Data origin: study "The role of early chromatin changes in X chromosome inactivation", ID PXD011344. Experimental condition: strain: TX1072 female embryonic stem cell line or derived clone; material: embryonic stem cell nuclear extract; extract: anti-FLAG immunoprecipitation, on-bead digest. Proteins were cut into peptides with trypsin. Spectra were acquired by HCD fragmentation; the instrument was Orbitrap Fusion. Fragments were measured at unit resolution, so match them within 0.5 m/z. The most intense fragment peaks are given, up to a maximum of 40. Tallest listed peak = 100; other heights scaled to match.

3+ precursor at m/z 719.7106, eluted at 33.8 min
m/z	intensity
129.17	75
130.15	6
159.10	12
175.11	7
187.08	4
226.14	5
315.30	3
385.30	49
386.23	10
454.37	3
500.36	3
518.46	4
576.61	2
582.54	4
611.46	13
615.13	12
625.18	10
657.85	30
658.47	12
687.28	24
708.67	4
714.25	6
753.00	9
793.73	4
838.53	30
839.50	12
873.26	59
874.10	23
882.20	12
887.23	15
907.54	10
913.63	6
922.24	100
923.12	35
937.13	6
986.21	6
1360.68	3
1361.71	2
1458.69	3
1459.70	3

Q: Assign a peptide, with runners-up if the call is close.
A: SVKPQLAQGRSS[Phospho]PQLDPLR (very likely) / SVKPQLAQGRS[Phospho]SPQLDPLR (long shot)
The doubt is over which residue is modified.

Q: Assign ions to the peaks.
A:
159.10  a2
175.11  y1
187.08  b2
315.30  b3
385.30  y3
386.23  y3 iso1
454.37  y8-H3PO4++
500.36  y4
611.46  b12-H3PO4++
615.13  y16+++
625.18  y10++
657.85  y17+++
687.28  parent-H3PO4+++
753.00  y13++
838.53  y7
839.50  y7 iso1
873.26  y16-H3PO4++ or y15++
887.23  b16++
907.54  y8-H3PO4
922.24  y16++
937.13  y17-H3PO4++
986.21  y17++

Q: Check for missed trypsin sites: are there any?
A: 1; cleavage was missed after R10.

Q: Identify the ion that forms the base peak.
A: The peak at m/z 922.24 is the ion y16++, which here means the last 16 residues (PQLAQGRSSPQLDPLR), charge 2+.